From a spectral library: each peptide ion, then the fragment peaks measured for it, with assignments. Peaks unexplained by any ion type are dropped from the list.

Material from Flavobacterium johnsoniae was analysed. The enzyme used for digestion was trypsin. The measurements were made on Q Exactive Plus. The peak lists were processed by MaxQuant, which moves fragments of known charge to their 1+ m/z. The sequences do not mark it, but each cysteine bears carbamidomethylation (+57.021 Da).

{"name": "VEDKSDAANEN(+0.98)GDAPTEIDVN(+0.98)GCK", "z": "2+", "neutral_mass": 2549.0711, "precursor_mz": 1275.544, "MZ": [244.1299, 364.1649, 472.2405, 479.1933, 559.2712, 578.2614, 674.3021, 693.2913, 745.3335, 806.3685, 816.3807, 913.3929, 1059.4669, 1133.5208, 1174.4904, 1204.5542, 1231.5109, 1346.5370, 1376.6039, 1417.5769, 1491.6309, 1620.6859, 1734.7076, 1744.7137, 1805.7662, 1973.8160, 2071.9016, 2186.9194, 2321.9773], "I": [15, 75, 5, 100, 11, 46, 17, 45, 9, 23, 24, 6, 27, 54, 58, 62, 9, 40, 72, 25, 34, 6, 20, 16, 14, 15, 15, 16, 13], "ann": ["int. DK", "y3", "b4", "y4", "b5", "y5", "b6", "y6", "b7", "y7", "b8", "b9-NH3", "b10", "y10", "b11", "y11", "b12", "b13", "y13", "b14", "y14", "y15", "y16", "b17", "y17", "y19-H2O", "b20", "b21", "y22"]}
Chance of being right: 0.99